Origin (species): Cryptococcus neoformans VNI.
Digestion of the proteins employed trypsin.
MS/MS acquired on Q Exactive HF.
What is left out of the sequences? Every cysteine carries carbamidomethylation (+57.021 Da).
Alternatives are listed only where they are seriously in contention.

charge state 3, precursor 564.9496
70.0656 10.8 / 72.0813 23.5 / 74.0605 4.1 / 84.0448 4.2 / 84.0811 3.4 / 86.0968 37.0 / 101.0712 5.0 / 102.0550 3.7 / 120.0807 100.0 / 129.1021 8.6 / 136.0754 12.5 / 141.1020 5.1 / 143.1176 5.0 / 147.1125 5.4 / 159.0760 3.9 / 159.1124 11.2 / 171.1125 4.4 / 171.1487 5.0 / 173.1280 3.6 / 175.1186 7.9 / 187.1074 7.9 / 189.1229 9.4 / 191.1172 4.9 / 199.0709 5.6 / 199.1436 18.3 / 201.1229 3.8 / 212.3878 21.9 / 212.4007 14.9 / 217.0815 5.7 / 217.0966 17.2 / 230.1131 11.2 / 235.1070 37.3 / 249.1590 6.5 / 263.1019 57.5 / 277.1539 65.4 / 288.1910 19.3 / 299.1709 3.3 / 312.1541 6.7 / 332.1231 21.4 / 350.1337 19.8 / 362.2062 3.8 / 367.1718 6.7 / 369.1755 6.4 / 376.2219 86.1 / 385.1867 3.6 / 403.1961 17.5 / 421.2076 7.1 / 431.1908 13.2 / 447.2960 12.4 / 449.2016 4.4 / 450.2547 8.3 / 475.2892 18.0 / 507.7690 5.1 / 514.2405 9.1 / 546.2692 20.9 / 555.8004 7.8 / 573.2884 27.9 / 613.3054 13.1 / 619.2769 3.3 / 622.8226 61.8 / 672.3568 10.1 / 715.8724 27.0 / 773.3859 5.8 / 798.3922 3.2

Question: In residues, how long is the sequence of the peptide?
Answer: 15 residues.

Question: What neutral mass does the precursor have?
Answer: Using (m/z − 1.00728) × 3, the mass is 1691.827 Da.

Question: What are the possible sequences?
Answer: FDSVVMDRPEGVSVR
Reliability: 99%

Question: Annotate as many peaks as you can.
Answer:
- 70.0656: imm. P
- 72.0813: imm. V
- 84.0448: imm. E-H2O
- 102.0550: imm. E
- 120.0807: imm. F
- 159.1124: internal SV-CO
- 171.1487: internal VV-CO
- 175.1186: y(1)
- 187.1074: internal SV
- 199.1436: internal VV
- 235.1070: a(2)
- 263.1019: b(2)
- 332.1231: b(3)-H2O
- 350.1337: b(3)
- 421.2076: a(4)
- 431.1908: b(4)-H2O
- 449.2016: b(4)
- 450.2547: y(8)++
- 507.7690: y(9)++
- 573.2884: y(10)++
- 622.8226: y(11)++
- 672.3568: y(12)++
- 715.8724: y(13)++
- 773.3859: y(14)++

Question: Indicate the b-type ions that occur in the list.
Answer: b2, b3 and b4.